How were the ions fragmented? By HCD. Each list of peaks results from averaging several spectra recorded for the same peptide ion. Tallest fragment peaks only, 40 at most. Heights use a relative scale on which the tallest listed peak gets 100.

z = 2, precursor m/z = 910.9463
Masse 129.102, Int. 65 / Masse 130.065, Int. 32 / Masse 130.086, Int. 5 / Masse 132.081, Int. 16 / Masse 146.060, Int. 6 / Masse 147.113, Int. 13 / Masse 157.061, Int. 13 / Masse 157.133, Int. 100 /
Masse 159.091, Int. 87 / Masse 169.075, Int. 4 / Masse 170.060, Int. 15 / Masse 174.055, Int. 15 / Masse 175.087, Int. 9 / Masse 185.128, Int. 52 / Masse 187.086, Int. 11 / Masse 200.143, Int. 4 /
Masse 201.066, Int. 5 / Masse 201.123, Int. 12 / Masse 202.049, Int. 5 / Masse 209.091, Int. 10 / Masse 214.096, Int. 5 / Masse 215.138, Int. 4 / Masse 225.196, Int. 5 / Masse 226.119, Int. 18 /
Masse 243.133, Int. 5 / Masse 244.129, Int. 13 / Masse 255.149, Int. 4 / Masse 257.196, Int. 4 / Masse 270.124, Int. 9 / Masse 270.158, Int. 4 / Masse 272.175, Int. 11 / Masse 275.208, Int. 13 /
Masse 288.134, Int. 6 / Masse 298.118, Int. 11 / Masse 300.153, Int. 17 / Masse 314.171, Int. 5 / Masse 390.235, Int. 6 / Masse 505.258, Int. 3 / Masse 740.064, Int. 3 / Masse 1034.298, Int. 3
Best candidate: ALEW(+15.99)LADIWW(+15.99)DDKK, 0.30; alternatively ALEW(+15.99)LADIW(+15.99)WDDKK, 0.30; alternatively ALEWLADIW(+15.99)W(+15.99)DDKK, 0.30
Annotation under the best match: a2+ at 157.13 | immonium W at 159.09 | y1-H2O+ at 129.10 | b2+ at 185.13 | internal-LAD at 300.15 | internal-DK at 244.13 | y2+ at 275.21 | y1+ at 147.11 | y3+ at 390.24 | y1-NH3+ at 130.09 | internal-LE at 243.13 | b3+ at 314.17 | internal-LE-CO at 215.14 | y2-H2O+ at 257.20 | y4+ at 505.26